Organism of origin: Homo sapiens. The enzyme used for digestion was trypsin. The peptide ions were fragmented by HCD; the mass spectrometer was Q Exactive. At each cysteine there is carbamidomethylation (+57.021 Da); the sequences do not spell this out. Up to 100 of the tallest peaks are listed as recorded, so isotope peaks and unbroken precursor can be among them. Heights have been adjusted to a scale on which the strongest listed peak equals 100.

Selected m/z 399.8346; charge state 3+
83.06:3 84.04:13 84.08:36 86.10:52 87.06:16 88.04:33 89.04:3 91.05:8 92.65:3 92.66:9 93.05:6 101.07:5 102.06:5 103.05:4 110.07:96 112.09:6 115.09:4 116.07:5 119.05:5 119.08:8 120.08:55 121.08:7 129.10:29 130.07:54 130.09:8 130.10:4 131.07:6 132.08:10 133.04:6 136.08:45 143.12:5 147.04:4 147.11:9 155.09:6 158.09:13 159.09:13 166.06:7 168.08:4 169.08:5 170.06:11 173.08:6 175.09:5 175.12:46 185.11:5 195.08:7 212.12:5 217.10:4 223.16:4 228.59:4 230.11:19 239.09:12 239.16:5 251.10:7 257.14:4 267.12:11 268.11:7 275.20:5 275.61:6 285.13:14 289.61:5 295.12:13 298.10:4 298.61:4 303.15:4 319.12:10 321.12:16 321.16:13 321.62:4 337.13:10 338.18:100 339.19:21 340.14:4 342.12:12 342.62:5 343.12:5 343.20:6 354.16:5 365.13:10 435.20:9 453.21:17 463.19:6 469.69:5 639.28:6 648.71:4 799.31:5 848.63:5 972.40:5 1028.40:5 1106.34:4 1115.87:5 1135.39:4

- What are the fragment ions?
  y2 (338.18); Imm-H (110.07); Imm-F (120.08); y1 (175.12); Imm-Y (136.08); Imm-D (88.04); y2 M+1 (339.19); y3 (453.21); a1 (87.06); int. FH (285.13); Imm-W (159.09); y1-NH3 (158.09); y2-NH3 (321.16); y3-H2O (435.20); Imm-F M+1 (121.08); Imm-R-NH3 (112.09); Imm-C(cam) (133.04); y4 (639.28); y5 (799.31); int. FH-CO (257.14); int. HC (298.10); Imm-D M+1 (89.04)

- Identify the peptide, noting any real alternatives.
  NFHCWDYR (0.99)

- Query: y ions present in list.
  y1, y2, y3, y4 and y5.